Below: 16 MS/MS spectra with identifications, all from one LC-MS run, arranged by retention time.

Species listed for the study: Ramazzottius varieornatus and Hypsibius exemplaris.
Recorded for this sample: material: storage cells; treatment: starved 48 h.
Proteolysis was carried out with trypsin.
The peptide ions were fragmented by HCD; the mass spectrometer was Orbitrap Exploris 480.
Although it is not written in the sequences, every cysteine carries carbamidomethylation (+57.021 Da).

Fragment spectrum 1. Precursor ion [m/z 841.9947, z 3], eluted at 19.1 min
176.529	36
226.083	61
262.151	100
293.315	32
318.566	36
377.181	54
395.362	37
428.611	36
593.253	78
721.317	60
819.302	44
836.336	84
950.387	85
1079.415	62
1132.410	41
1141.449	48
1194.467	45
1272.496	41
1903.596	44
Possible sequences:
1. NQQNNRDDETDDENDQDTDSR (0.90)
Backbone bonds with an ion: 9 of 20; Residues whose order the peaks leave open: N1-Q2, Q3-D11, D17-T18, S20-R21
Matched peaks:
262.151 y2
377.181 y3
593.253 y5
721.317 y6
836.336 y7
950.387 y8
1079.415 y9
1194.467 y10
1141.449 y19++
819.302 y7-NH3
1132.410 y19-H2O++
226.083 b2-NH3

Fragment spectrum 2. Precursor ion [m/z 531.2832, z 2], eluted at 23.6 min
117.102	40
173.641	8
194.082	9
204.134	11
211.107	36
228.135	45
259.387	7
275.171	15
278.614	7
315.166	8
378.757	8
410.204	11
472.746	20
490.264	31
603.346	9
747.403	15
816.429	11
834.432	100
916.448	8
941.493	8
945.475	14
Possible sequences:
1. VQSGSIGSAAGK (0.99)
Backbone bonds with an ion: 6 of 11; Residues whose order the peaks leave open: V1-Q2, G4-S5, G7-A9, G11-K12
Matched peaks:
204.134 y2
275.171 y3
490.264 y6
603.346 y7
747.403 y9
834.432 y10
228.135 b2
315.166 b3
816.429 y10-H2O
472.746 y11-H2O++
211.107 b2-NH3

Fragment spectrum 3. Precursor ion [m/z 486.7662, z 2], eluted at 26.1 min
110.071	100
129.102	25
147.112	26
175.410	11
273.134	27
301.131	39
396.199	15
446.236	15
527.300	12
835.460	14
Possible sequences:
1. HYILNGQK (0.98)
Backbone bonds with an ion: 4 of 7; Residues whose order the peaks leave open: N5-Q7
Matched peaks:
147.112 y1
446.236 y4
835.460 y7
301.131 b2
527.300 b4
129.102 y1-H2O
396.199 b3-H2O
273.134 a2
110.071 immonium H

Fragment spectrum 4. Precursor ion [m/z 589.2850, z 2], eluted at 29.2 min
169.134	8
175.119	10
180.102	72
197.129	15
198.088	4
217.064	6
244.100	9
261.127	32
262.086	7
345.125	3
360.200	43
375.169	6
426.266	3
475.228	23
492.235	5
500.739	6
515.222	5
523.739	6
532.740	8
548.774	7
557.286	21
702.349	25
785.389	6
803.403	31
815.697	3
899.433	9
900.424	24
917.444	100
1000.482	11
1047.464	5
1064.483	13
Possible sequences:
1. IM[+15.9949]NTNIDGQR (0.99)
Backbone bonds with an ion: 7 of 9; Residues whose order the peaks leave open: N5-I6, G8-Q9
Matched peaks:
175.119 y1
360.200 y3
475.228 y4
702.349 y6
803.403 y7
917.444 y8
1064.483 y9
532.740 y9++
261.127 b2
375.169 b3
785.389 y7-H2O
899.433 y8-H2O
900.424 y8-NH3
1000.482 y9-CH4SO
1047.464 y9-NH3
523.739 y9-H2O++
197.129 b2-CH4SO
557.286 precursor-CH4SO++
262.086 int M[+15.9949]N

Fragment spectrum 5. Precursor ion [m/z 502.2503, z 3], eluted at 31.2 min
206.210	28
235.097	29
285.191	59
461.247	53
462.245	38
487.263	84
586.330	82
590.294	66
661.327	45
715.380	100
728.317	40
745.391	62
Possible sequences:
1. RTASAVEEAETANR (0.90)
Backbone bonds with an ion: 6 of 13; Residues whose order the peaks leave open: R1-A5, T11-R14
Matched peaks:
461.247 y4
590.294 y5
661.327 y6
487.263 b5
586.330 b6
715.380 b7

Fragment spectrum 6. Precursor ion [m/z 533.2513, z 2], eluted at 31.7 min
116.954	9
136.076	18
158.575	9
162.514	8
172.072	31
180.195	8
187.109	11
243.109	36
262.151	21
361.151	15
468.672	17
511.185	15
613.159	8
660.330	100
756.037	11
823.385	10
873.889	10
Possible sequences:
1. GNAYPVSDSR (0.90)
Backbone bonds with an ion: 4 of 9; Residues whose order the peaks leave open: G1-N2, P5-D8, S9-R10
Matched peaks:
262.151 y2
660.330 y6
823.385 y7
172.072 b2
243.109 b3
187.109 int VS
136.076 immonium Y

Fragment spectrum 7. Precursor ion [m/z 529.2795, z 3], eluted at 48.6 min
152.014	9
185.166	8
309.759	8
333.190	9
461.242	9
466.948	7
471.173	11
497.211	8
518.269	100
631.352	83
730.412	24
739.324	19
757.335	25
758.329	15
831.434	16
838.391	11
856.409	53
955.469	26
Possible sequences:
1. KPDEEASVVIGQASR (0.90)
Backbone bonds with an ion: 6 of 14; Residues whose order the peaks leave open: K1-S7, A13-R15
Matched peaks:
333.190 y3
461.242 y4
518.269 y5
631.352 y6
730.412 y7
757.335 b7
856.409 b8
955.469 b9
739.324 b7-H2O
838.391 b8-H2O
471.173 int PDEE

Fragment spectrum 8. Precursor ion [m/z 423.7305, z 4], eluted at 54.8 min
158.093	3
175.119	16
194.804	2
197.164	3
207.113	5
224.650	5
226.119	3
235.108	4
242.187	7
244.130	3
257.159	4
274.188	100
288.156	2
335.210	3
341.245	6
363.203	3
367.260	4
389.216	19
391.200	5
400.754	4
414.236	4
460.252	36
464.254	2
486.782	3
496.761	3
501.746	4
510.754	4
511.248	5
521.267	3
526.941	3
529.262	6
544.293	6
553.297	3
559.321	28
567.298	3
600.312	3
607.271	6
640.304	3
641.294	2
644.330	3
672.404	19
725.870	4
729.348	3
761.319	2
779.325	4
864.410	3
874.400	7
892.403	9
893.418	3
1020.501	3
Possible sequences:
1. IKYAEDGDKLVADVR (0.99)
Backbone bonds with an ion: 12 of 14; Residues whose order the peaks leave open: A4-E5, G7-D8
Matched peaks:
175.119 y1
274.188 y2
389.216 y3
460.252 y4
559.321 y5
672.404 y6
400.754 y7++
486.782 y9++
544.293 y10++
363.203 y10+++
644.330 y12++
725.870 y13++
526.941 y14+++
242.187 b2
892.403 b8
1020.501 b9
510.754 b9++
567.298 b10++
158.093 y1-NH3
257.159 y2-NH3
874.400 b8-H2O
501.746 b9-H2O++
864.410 a8
207.113 int YA-CO
235.108 int YA
244.130 int DK
414.236 int GDKL

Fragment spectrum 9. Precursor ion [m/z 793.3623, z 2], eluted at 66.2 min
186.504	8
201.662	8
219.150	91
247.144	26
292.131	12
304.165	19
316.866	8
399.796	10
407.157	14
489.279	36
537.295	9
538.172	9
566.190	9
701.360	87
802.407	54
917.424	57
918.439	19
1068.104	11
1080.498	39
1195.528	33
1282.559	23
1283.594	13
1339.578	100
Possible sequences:
1. VFGSDYDTPDGTGVR (0.99)
Backbone bonds with an ion: 8 of 14; Residues whose order the peaks leave open: V1-F2, P9-D10, G11-R15
Matched peaks:
489.279 y5
701.360 y7
802.407 y8
917.424 y9
1080.498 y10
1195.528 y11
1282.559 y12
1339.578 y13
247.144 b2
304.165 b3
219.150 a2
292.131 int FGS
407.157 int FGSD

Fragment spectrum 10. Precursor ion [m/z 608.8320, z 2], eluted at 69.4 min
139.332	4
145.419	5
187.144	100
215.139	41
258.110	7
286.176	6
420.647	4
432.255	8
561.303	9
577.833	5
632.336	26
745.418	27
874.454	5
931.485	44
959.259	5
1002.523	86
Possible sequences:
1. TLAGELAETGVR (0.99)
Backbone bonds with an ion: 6 of 11; Residues whose order the peaks leave open: T1-L2, G4-E5, T9-R12
Matched peaks:
432.255 y4
561.303 y5
632.336 y6
745.418 y7
931.485 y9
1002.523 y10
215.139 b2
286.176 b3
187.144 a2
258.110 int AGE

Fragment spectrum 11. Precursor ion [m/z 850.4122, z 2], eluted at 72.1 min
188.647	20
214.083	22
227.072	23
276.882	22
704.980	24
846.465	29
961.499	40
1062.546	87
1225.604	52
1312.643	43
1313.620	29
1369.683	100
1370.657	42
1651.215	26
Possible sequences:
1. GSSVGSYTDSTGLDVVR (0.90)
Backbone bonds with an ion: 6 of 16; Residues whose order the peaks leave open: G1-V4, S10-R17
Matched peaks:
846.465 y8
961.499 y9
1062.546 y10
1225.604 y11
1312.643 y12
1369.683 y13
214.083 b3-H2O

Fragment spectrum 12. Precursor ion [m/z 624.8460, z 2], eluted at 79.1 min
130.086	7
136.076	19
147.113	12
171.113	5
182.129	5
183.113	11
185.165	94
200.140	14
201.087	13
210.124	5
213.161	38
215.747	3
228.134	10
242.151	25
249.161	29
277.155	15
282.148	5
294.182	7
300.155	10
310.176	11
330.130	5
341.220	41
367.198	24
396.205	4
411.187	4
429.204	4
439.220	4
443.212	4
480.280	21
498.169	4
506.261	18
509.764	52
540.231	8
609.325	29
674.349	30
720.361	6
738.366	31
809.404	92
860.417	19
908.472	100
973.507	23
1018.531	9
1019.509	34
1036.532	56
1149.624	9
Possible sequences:
1. VLQVAEELGYK (0.99)
Backbone bonds with an ion: 10 of 10; Residues whose order the peaks leave open: none
Matched peaks:
147.113 y1
310.176 y2
367.198 y3
480.280 y4
609.325 y5
738.366 y6
809.404 y7
908.472 y8
1036.532 y9
1149.624 y10
213.161 b2
341.220 b3
130.086 y1-NH3
720.361 y6-H2O
396.205 y7-H2O++
1018.531 y9-H2O
1019.509 y9-NH3
509.764 y9-H2O++
185.165 a2
171.113 int VA
200.140 int QV-CO
201.087 int AE
228.134 int QV
242.151 int LQ
282.148 int VAE-H2O
300.155 int VAE
330.130 int AEE
443.212 int AEEL
136.076 immonium Y

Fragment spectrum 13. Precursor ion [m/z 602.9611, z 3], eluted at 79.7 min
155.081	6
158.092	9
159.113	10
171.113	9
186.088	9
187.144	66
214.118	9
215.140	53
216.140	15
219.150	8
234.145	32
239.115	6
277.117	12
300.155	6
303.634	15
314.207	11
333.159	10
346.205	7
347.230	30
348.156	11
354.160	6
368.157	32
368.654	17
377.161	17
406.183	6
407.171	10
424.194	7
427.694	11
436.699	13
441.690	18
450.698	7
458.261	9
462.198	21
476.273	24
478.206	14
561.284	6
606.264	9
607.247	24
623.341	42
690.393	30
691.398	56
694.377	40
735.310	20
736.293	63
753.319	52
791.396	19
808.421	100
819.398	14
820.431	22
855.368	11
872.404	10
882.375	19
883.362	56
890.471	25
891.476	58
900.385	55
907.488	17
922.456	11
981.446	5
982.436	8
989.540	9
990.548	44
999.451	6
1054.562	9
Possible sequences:
1. QASHAEEFVNAFELSK (0.99)
Backbone bonds with an ion: 9 of 15; Residues whose order the peaks leave open: Q1-H4, A5-E7, S15-K16
Matched peaks:
234.145 y2
347.230 y3
476.273 y4
623.341 y5
694.377 y6
808.421 y7
907.488 y8
1054.562 y9
424.194 b4
753.319 b7
377.161 b7++
900.385 b8
450.698 b8++
999.451 b9
458.261 y4-H2O
791.396 y7-NH3
890.471 y8-NH3
406.183 b4-H2O
407.171 b4-NH3
478.206 b5-NH3
239.115 b5-H2O++
606.264 b6-H2O
607.247 b6-NH3
303.634 b6-H2O++
735.310 b7-H2O
736.293 b7-NH3
368.157 b7-H2O++
882.375 b8-H2O
883.362 b8-NH3
441.690 b8-H2O++
981.446 b9-H2O
982.436 b9-NH3
158.092 int NA-CO
186.088 int NA
214.118 int VN
277.117 int EF
333.159 int NAF
348.156 int AFE
462.198 int NAFE

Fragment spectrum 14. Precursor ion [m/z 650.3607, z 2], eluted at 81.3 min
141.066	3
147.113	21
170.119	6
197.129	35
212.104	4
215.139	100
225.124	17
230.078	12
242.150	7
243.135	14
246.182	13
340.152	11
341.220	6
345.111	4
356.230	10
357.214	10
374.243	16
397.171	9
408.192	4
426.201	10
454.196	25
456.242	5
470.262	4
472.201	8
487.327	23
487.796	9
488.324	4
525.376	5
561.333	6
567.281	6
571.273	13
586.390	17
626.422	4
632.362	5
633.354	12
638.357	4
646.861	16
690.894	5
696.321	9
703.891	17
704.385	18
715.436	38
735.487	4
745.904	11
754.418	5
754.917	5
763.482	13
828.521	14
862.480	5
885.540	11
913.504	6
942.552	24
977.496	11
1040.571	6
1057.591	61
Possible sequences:
1. EIDGGLEVIQVK (0.99)
Backbone bonds with an ion: 10 of 11; Residues whose order the peaks leave open: E1-I2
Matched peaks:
147.113 y1
246.182 y2
374.243 y3
487.327 y4
586.390 y5
715.436 y6
828.521 y7
885.540 y8
942.552 y9
1057.591 y10
243.135 b2
472.201 b5
356.230 y3-H2O
357.214 y3-NH3
1040.571 y10-NH3
225.124 b2-H2O
340.152 b3-H2O
397.171 b4-H2O
454.196 b5-H2O
567.281 b6-H2O
696.321 b7-H2O
215.139 a2
230.078 int DGG
242.150 int IQ
341.220 int VIQ
470.262 int EVIQ

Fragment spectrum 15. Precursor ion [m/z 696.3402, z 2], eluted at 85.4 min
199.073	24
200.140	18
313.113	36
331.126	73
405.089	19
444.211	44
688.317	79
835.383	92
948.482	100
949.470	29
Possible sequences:
1. DTNILFPDAEEK (0.90)
Backbone bonds with an ion: 4 of 11; Residues whose order the peaks leave open: D1-N3, P7-K12
Matched peaks:
688.317 y6
835.383 y7
331.126 b3
444.211 b4
199.073 b2-H2O
313.113 b3-H2O

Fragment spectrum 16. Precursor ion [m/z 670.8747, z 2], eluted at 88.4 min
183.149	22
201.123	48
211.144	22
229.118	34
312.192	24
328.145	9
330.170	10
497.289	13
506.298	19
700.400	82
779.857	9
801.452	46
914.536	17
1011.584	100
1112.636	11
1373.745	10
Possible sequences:
1. DLTPLTPEVISR (0.90)
Backbone bonds with an ion: 5 of 11; Residues whose order the peaks leave open: D1-L2, P7-R12
Matched peaks:
700.400 y6
801.452 y7
914.536 y8
1011.584 y9
506.298 y9++
1112.636 y10
229.118 b2
330.170 b3
497.289 y9-H2O++
201.123 a2
183.149 int PL-CO
211.144 int PL
312.192 int LTP